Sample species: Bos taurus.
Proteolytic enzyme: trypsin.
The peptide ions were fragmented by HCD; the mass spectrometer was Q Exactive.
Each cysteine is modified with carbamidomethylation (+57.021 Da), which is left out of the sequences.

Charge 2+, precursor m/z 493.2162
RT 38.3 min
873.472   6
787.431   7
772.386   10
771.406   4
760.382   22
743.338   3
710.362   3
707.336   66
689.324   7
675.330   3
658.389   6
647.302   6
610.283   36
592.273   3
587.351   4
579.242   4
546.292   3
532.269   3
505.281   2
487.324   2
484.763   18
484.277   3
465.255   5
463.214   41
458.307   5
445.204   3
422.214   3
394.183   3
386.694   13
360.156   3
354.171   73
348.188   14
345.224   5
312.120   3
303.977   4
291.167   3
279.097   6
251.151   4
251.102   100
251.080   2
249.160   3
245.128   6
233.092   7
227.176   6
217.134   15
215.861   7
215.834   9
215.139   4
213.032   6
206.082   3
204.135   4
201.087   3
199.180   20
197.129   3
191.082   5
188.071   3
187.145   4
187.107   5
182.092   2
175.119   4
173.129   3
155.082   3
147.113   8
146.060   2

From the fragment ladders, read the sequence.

Charge 2+ and m/z 493.2162 put the neutral mass of the precursor at 984.418 Da.

The y-ion series, read from the C-terminus, with a start of 19.018 (water plus a proton):
y1 147.113: +128.095 = K
y2 204.135: +57.022 = G
y3 291.167: +87.032 = S
y4 348.188: +57.021 = G
y5 463.214: +115.026 = maybe D
y6 610.283: +147.069 = F
y7 707.336: +97.053 = P
From: last y ion; to: whole peptide (MH+); difference: 278.09 = perhaps D + Y, or F + M, or M + M(+15.99) (order unknown)

Reading, N- to C-terminus: <278.09>PF<115.026>GSGK (unresolved stretches are given as masses).

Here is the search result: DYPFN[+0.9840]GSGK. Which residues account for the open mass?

The gap of 278.09 is DY, calculated 278.090.
The gap of 115.026 is N[+0.9840], calculated 115.027.
Calculated mass 984.419 Da; observed 984.418 Da.

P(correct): 0.99
Explained peaks: y1 +K at 147.113, y2 +G at 204.135, y3 +S at 291.167, y4 +G at 348.188, y5 +N[+0.9840] at 463.214, y6 +F at 610.283, y7 +P at 707.336, y7²⁺ at 354.171, b2 +DY at 279.097, y2-NH3 at 187.107, y5-H2O at 445.204, y6-H2O at 592.273, y7-H2O at 689.324, a2 at 251.102, int(PF-CO) at 217.134, int(PF) at 245.128, int(PFN[+0.9840]) at 360.156